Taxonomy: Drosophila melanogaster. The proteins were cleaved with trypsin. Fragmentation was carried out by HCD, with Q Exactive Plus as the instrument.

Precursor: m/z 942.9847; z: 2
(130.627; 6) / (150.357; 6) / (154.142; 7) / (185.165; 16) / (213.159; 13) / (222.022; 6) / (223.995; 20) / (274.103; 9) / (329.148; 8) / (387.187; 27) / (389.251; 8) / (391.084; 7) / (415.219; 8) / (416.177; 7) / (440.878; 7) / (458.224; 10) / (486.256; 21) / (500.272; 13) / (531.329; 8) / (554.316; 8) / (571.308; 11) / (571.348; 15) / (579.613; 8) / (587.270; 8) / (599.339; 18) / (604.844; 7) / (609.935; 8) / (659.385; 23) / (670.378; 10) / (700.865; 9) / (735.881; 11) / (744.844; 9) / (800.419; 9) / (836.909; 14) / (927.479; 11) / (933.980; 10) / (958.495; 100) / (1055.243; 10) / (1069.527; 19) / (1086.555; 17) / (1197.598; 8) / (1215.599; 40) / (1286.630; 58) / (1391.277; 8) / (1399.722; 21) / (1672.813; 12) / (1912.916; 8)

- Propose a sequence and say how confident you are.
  {"LVSDALAEQPSDAGAANKK": "99%"}

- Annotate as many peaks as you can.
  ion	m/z
y3 +NKK	389.25
y5 +AA	531.33
y7 +AG	659.39
y10 +PSD	958.50
y11 +Q	1086.56
y12 +E	1215.60
y13 +A	1286.63
y14 +L	1399.72
y15++ +A	735.88
y17 +SD	1672.81
y17++	836.91
b2 +LV	213.16
b4 +SD	415.22
b5 +A	486.26
b6 +L	599.34
b7 +A	670.38
b9 +EQ	927.48
y11-NH3	1069.53
y12-H2O	1197.60
a2	185.17
a6	571.35
p-H2O++	933.98
int SDA	274.10
int AEQ	329.15
int SDAL	387.19

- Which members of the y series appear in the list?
  y3, y5, y7, y10, y11, y12, y13, y14, y15 and y17.

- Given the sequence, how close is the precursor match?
  We calculate m/z 942.9867, so the error is -2.1 ppm.

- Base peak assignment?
  Ion y10 is the peak at m/z 958.495: the last 10 residues (PSDAGAANKK), charge 1+.

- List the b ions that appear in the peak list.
  b2, b4, b5, b6, b7 and b9.